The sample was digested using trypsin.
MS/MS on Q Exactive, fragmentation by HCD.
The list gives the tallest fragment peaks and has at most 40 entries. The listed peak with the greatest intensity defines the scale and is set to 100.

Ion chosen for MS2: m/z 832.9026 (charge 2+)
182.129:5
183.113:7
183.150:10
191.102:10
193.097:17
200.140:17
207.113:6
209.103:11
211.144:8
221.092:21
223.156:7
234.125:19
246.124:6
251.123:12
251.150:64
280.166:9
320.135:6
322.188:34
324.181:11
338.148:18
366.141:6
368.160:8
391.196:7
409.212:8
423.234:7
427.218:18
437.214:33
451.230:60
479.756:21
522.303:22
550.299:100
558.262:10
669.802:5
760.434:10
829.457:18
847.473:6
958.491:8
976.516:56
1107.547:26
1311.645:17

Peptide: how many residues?
The peptide is 15 residues long.

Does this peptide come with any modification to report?
No, none.

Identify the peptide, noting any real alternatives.
IHAEVPLSEMFGYAT
Match confidence: secure, 99%
Other possibilities: none close

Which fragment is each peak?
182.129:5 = unassigned
183.113:7 = unassigned
183.150:10 = PL-28 internal
191.102:10 = y2
193.097:17 = GY-28 internal
200.140:17 = unassigned
207.113:6 = unassigned
209.103:11 = HA internal
211.144:8 = PL internal
221.092:21 = GY internal
223.156:7 = a2
234.125:19 = unassigned
246.124:6 = unassigned
251.123:12 = unassigned
251.150:64 = b2
280.166:9 = unassigned
320.135:6 = HAE-18 internal
322.188:34 = b3
324.181:11 = unassigned
338.148:18 = HAE internal
366.141:6 = unassigned
368.160:8 = FGY internal
391.196:7 = unassigned
409.212:8 = unassigned
423.234:7 = a4
427.218:18 = PLSE internal
437.214:33 = HAEV internal
451.230:60 = b4
479.756:21 = b9-18^2
522.303:22 = a5
550.299:100 = b5
558.262:10 = y5
669.802:5 = unassigned
760.434:10 = b7
829.457:18 = b8-18
847.473:6 = b8
958.491:8 = b9-18
976.516:56 = b9
1107.547:26 = b10
1311.645:17 = b12

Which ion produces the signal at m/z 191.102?
The identity of the m/z 191.102 peak is y2: the last 2 residues (AT), charge 1+.

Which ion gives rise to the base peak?
The identity of the m/z 550.299 peak is b5: the first 5 residues (IHAEV), charge 1+.

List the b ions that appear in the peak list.
b2, b3, b4, b5, b7, b8, b9, b10 and b12.

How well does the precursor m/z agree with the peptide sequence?
The theoretical value, m/z 832.9031, yields a relative error of -0.6 ppm.